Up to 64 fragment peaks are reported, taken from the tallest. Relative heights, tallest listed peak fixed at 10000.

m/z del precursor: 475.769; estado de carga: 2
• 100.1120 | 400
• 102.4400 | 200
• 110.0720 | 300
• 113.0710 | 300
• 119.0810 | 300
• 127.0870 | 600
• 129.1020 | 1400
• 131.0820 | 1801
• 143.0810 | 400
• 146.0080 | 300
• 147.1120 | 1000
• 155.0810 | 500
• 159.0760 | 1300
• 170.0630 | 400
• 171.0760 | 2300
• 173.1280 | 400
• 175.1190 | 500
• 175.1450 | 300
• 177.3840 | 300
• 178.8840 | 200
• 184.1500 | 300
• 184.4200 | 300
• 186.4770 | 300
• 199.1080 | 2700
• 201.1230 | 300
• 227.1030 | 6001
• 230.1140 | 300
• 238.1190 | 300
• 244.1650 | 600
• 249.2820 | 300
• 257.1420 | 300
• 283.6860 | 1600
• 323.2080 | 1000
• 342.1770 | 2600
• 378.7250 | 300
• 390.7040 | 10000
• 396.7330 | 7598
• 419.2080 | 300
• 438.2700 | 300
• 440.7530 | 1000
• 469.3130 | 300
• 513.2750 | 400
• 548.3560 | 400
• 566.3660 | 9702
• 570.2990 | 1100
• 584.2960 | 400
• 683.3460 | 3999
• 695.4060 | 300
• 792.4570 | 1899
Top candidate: ASPEPPKPK
ID confidence: very high, 99%
Other candidates: n/a
Elemental formula: C43H71N11O13
Calculated monoisotopic mass: 949.5233 Da
Share of listed intensity explained: 42%
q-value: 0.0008
Observed mass: 949.523 Da
Stretches of unproven order: A1-S2, P6-K7
Explained peaks:
y1	147.1120
y2	244.1650
y4	469.3130
y5	566.3660
y5++	283.6860
y6	695.4060
y7	792.4570
y7++	396.7330
b2	159.0760
y1-H2O	129.1020
b3-H2O	238.1190
a2	131.0820
internal-PPK	323.2080

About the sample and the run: The sample under study is from Mus musculus. Recorded for this sample: material: brain. Enzyme used for proteolysis: trypsin. Data acquired on Q Exactive.